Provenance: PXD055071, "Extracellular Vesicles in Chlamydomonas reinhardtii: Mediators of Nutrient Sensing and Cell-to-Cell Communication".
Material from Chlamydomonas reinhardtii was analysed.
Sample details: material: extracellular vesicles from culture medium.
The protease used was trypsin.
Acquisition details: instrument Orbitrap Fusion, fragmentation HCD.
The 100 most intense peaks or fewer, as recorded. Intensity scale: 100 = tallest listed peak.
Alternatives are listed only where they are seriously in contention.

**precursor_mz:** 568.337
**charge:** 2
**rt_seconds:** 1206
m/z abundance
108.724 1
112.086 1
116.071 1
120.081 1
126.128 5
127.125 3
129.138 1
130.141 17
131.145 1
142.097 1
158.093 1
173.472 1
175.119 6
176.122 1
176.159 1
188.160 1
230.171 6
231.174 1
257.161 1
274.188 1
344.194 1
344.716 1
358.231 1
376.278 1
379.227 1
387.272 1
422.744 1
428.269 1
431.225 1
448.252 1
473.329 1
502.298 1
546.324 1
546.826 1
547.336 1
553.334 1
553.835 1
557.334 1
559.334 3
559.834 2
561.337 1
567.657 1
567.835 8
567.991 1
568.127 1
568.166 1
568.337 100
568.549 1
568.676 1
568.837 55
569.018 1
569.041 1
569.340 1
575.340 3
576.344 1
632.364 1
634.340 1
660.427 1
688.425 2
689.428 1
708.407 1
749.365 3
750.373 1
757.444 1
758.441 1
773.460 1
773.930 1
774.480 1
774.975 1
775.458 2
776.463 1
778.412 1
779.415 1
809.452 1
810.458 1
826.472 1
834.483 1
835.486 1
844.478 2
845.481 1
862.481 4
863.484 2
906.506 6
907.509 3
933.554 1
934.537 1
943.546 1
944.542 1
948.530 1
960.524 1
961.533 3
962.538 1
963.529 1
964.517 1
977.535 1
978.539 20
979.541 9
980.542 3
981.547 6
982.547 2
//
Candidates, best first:
  (tmt)-PTFISSVR (99%)
PTMs: a TMT 6/10/11-plex tag on the N-terminus | Calculated monoisotopic mass: 1134.6600 Da | Bonds covered: 7 of 7 | Residues whose order the peaks leave open: none
Annotation: precursor++ = 568.34 | precursor++ isotope = 568.84 | tag reporter = 130.14 | y1+ = 175.12 | intact tag = 230.17 | tag reporter = 126.13 | b6+ = 862.48 | tag reporter = 127.13 | precursor-H2O++ = 559.33 | b3+ = 575.34 | b4+ = 688.43 | b6-H2O+ = 844.48 | b5+ = 775.46 | b6+ isotope = 863.48 | precursor-H2O++ isotope = 559.83 | precursor++ 2nd isotope = 569.34 | y7+ = 809.45 | y6+ = 708.41 | b7-H2O+ = 943.55 | y2-NH3+ = 257.16 | b6-H2O+ isotope = 845.48 | b5+ isotope = 776.46 | b5-H2O+ = 757.44 | tag reporter = 129.14 | y1-NH3+ = 158.09 | b3+ isotope = 576.34 | y5+ = 561.34 | b2+ = 428.27 | b4+ isotope = 689.43 | y2+ = 274.19 | tag reporter = 131.15 | y4+ = 448.25 | y3-NH3+ = 344.19 | y7+ isotope = 810.46 | b7-H2O+ isotope = 944.54 | b3-H2O+ = 557.33 | y4-NH3+ = 431.23 | a4+ = 660.43 | R-NH3 immonium = 112.09 | b5-H2O+ isotope = 758.44 | intact tag isotope = 231.17 | F immonium = 120.08 | y1+ isotope = 176.12